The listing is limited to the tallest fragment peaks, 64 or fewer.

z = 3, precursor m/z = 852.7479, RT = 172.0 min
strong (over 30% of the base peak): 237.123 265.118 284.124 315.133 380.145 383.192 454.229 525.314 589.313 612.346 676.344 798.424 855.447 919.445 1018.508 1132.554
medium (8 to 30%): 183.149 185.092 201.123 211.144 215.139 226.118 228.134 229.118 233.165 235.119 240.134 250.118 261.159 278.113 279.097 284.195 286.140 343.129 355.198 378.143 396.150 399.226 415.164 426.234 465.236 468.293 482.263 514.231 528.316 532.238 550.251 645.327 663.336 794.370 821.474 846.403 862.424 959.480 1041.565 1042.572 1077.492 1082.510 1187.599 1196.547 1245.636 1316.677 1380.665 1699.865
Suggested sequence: TYDIGIMPADVAINYGWSGPM(+15.99)LR (confident)
Precursor mass error: +1.2 ppm
Intensity explained: 68%
Bond coverage: 13 of 22
Taxon: Chlorobaculum tepidum
Neutral mass: 2555.222 Da
Residues whose order the peaks leave open: T1-Y2, I4-G5, P8-D10, A12-I13, G19-R23
Explained peaks:
y5 589.313
y6 676.344
y7 862.424
y8 919.445
y9 1082.510
y10 1196.547
y12 1380.665
b2 265.118
b3 380.145
b5 550.251
b6 663.336
b7 794.370
b10 1077.492
y4-CH4SO 468.293
y5-CH4SO 525.314
y6-CH4SO 612.346
y7-CH4SO 798.424
y8-CH4SO 855.447
y9-CH4SO 1018.508
y10-CH4SO 1132.554
y11-CH4SO 1245.636
y12-CH4SO 1316.677
b5-H2O 532.238
b6-H2O 645.327
a2 237.123
internal PAD 284.124
internal IGI 284.195
internal DIG 286.140
internal PADV 383.192
internal DIGI 399.226
internal MPAD 415.164
internal PADVA 454.229

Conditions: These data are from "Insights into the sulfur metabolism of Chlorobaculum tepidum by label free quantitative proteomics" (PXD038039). Biological source: Chlorobaculum tepidum TLS. Lysis in S-TRAP buffer, TCEP/IAA, S-TRAP digestion, C18 desalting; nanoLC (C18, 45 min gradient for globules, 180 min for cells) on Orbitrap Fusion Lumos, DDA, HCD. Recorded for this sample: material: whole cell lysate; time: 20 hours post incubation. Digested with trypsin. Fragmentation method: HCD.